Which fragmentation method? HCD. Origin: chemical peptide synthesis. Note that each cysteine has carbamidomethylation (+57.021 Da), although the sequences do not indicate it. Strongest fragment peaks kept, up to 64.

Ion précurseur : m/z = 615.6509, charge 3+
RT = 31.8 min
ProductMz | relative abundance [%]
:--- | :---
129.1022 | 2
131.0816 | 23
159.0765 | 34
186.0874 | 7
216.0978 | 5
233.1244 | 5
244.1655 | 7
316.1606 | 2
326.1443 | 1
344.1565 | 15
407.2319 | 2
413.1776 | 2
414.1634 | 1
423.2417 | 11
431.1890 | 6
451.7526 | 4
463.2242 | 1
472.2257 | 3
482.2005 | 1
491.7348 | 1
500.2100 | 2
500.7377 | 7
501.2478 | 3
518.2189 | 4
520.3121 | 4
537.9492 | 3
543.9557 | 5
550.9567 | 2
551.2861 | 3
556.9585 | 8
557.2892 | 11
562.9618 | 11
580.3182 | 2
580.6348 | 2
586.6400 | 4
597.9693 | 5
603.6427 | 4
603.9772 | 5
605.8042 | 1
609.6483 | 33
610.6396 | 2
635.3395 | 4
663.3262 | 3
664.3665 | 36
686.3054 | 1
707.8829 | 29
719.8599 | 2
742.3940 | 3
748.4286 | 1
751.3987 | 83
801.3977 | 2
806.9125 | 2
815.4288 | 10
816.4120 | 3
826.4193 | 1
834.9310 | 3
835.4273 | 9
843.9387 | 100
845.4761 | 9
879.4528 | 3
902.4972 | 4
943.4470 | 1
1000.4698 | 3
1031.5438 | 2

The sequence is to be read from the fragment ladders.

The precursor, m/z 615.6509 with charge state 3+, has neutral mass 1843.931 Da.

y ions in order from the C-terminus, measured from water plus a proton (19.018):
y2 244.1655: +225.1477 = a gap consistent with K + P
y3 407.2319: +163.0664 = Y
y4 520.3121: +113.0802 = L/I
y5 635.3395: +115.0274 = D
y6 748.4286: +113.0891 = L/I
y7 845.4761: +97.0475 = P
y8 902.4972: +57.0211 = G
y9 1031.5438: +129.0466 = E
Beyond the last y ion, up to the whole peptide (MH+): 813.39 = a gap of unknown composition

From the N-terminus, the b series, with one proton (1.007) as its origin:
b2 159.0765: +158.0692 = a gap consistent with A + S, or G + T
b3 216.0978: +57.0213 = G
b4 344.1565: +128.0587 = Q
b5 431.1890: +87.0325 = S
b6 518.2189: +87.0299 = S
b8 686.3054: +168.0865 = a gap consistent with A + P
b10 943.4470: +257.1416 = a gap consistent with E + K, or R + T
b11 1000.4698: +57.0228 = G

From b 686.3054, y 1031.5438 and the neutral mass: 128.10 = K

What the steps support is [158.0692]GQSS[168.0865]KEGPLDLY[225.1477]; they leave the rest open. Read L as L or I.

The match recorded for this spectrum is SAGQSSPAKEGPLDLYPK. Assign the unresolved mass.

158.0692 = SA (calculated 158.069)
168.0865 = PA (calculated 168.090)
225.1477 = PK (calculated 225.148)
Peptide mass: 1843.932 Da (calculated).

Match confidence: 99%
Interpreted peaks: 129.10 is y1-H2O | 131.08 is a2 | 159.08 is b2 | 186.09 is int GQ | 216.10 is b3 | 244.17 is y2 | 316.16 is a4 | 326.14 is b4-H2O | 344.16 is b4 | 407.23 is y3 | 413.18 is b5-H2O | 414.16 is b5-NH3 | 423.24 is y7²⁺ | 431.19 is b5 | 451.75 is y8²⁺ | 463.22 is b10-H2O²⁺ | 472.23 is b10²⁺ | 491.73 is b11-H2O²⁺ | 500.21 is b6-H2O | 500.74 is b11²⁺ | 518.22 is b6 | 520.31 is y4 | 543.96 is y15³⁺ | 562.96 is y16³⁺ | 580.32 is y10²⁺ | 586.64 is y17³⁺ | 605.80 is b13²⁺ | 609.65 is p-H2O³⁺ | 635.34 is y5 | 663.33 is b14²⁺ | 664.37 is y12²⁺ | 686.31 is b8 | 707.88 is y13²⁺ | 719.86 is b15²⁺ | 742.39 is y14-H2O²⁺ | 748.43 is y6 | 751.40 is y14²⁺ | 801.40 is b16²⁺ | 806.91 is y15-NH3²⁺ | 815.43 is y15²⁺ | 834.93 is y16-H2O²⁺ | 835.43 is y16-NH3²⁺ | 843.94 is y16²⁺ | 845.48 is y7 | 879.45 is y17²⁺ | 902.50 is y8 | 943.45 is b10 | 1000.47 is b11 | 1031.54 is y9